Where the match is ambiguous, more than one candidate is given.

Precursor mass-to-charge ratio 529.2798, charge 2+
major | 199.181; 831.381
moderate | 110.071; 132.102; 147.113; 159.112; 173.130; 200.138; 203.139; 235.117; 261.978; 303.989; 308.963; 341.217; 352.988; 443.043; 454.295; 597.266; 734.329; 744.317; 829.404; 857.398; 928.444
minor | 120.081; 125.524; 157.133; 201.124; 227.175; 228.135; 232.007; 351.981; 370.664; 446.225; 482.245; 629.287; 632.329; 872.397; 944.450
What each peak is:
147.113 y1 +K
482.245 y4 +FGM
597.266 y5 +D
734.329 y6 +H
831.381 y7 +P
227.175 b2 +LI
199.181 a2
235.117 int. PH
110.071 Imm-H
120.081 Imm-F
Interpretation: LIPHDFGMK
Assignment confidence: secure, 99%
Precursor error: +2.3 ppm
Cleavages seen: 5 of 8
Source protein: Poly [ADP-ribose] polymerase 1 (PARP1, P09874)
Protein positions: 739-747
Taxon: Homo sapiens
Specificity: one end was not made by the enzyme
Order not fixed by the main ion series: F6-M8

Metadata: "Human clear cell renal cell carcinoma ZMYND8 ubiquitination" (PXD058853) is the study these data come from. Species: Homo sapiens. Protease for the digest: trypsin. The instrument in this experiment was LTQ Orbitrap Elite. Multiply charged fragments may be listed at their singly charged m/z, since the data were charge-deconvoluted.